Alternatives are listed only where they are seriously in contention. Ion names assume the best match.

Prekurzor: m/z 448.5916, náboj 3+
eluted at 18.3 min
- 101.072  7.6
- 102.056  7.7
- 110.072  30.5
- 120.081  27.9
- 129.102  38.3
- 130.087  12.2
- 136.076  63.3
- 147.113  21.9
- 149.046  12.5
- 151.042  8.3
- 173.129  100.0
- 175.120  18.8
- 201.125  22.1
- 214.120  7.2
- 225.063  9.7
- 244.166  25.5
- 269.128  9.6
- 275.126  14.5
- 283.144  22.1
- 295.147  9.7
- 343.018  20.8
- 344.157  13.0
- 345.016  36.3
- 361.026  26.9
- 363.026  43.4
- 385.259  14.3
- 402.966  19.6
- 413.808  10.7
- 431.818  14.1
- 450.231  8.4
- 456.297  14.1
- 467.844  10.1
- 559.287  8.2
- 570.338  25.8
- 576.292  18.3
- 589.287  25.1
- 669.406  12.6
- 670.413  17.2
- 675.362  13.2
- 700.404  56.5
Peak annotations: y1 175.120; y3 385.259; y4 456.297; y5 570.338; y6 669.406; b2 275.126; b5 576.292; b6 675.362; imm H 110.072
Interpretation: HHTSLVVNAPIR 99%
Molecular formula: C59H98N20O16; Neutral mass: 1342.753 Da

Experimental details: The sample was taken from Saccharomyces cerevisiae. Digestion enzyme: trypsin. How were the ions fragmented? By HCD.